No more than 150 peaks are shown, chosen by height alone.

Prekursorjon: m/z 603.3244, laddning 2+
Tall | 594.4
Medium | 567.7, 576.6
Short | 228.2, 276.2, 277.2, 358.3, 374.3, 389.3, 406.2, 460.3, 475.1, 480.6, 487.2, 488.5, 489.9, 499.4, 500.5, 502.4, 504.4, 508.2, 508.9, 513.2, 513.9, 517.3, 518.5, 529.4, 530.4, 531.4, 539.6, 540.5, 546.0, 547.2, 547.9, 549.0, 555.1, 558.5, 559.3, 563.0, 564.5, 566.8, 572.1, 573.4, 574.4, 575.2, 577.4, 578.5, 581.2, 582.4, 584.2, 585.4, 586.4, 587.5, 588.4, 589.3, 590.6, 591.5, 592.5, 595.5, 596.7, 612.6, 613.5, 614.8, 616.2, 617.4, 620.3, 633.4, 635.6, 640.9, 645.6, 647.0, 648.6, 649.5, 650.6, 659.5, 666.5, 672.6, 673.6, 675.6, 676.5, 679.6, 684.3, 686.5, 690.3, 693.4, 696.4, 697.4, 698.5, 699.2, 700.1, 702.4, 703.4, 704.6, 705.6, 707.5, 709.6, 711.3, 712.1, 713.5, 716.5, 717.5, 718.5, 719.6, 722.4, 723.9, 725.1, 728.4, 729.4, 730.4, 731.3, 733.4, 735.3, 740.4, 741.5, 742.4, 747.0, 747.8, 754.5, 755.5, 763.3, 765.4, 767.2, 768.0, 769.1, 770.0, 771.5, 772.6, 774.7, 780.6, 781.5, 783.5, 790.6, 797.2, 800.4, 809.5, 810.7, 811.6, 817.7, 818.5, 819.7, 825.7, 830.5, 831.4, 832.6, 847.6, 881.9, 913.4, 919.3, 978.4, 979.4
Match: QVFEELALEK, very strong, 99%
Chemical formula: C55H88N12O18 | Calculated monoisotopic mass: 1204.6340 Da | Error: +0.2 ppm | Explained intensity: 41% | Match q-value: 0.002
Peaks accounted for: b3-NH3 (358.3) | y3 (389.3) | y4 (460.3) | y8++ (489.9) | y5 (573.4) | y5 M+1 (574.4) | prec-H2O++ (594.4) | b5-NH3 (616.2) | y6 (702.4) | y6 M+1 (703.4) | b6-H2O (728.4) | b6-NH3 (729.4) | b6-NH3 M+1 (730.4) | b7-NH3 (800.4) | y7 (831.4) | y7 M+1 (832.6) | y8 (978.4) | y8 M+1 (979.4)

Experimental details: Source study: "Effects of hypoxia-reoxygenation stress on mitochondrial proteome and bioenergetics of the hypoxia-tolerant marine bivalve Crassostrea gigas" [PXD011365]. This one is from Magallana gigas. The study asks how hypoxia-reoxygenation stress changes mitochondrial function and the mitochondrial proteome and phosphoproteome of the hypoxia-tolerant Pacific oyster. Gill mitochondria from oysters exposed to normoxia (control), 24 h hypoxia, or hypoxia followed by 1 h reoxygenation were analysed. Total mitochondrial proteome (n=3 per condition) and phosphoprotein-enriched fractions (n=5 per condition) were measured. Sample details: material: gill mitochondria; extract: phosphoprotein-enriched mitochondrial proteins. Digestion: trypsin. Fragments were measured at unit resolution, so match them within 0.5 m/z.